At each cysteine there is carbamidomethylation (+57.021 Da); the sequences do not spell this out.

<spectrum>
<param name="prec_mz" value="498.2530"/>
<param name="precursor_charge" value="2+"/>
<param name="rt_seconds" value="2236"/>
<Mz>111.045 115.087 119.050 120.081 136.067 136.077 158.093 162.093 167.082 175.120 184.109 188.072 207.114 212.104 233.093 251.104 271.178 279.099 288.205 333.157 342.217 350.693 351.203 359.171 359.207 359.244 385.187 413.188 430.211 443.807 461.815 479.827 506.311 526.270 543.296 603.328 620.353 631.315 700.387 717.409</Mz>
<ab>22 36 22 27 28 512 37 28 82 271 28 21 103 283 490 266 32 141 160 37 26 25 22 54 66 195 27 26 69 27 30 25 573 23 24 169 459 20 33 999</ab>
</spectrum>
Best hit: YDPNFAIR (0.99)
Modifications: none | Chemical formula: C46H66N12O13 | Calculated monoisotopic mass: 994.4872 Da | Explained intensity: 81% | Bond coverage: 6 of 7 | Protein: 5'-nucleotidase domain-containing protein 3 (NT5DC3, Q86UY8) | Residues: 141-148 | Species: Homo sapiens | Precursor neutral mass: 994.491 Da
Ions assigned: y1 (175.120), y2 (288.205), y3 (359.244), y4 (506.311), y5 (620.353), y6 (717.409), y6++ (359.207), b2 (279.099), y1-NH3 (158.093), y2-NH3 (271.178), y3-NH3 (342.217), y5-NH3 (603.328), y6-NH3 (700.387), y6-NH3++ (350.693), a2 (251.104), internal-PN-CO (184.109), internal-PN (212.104), internal-NFA (333.157), internal-PNF (359.171), internal-PNFA (430.211), internal-PNFAI (543.296), imm F (120.081), imm Y (136.077)

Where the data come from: Species sampled: Homo sapiens. The peptide ions were fragmented by HCD.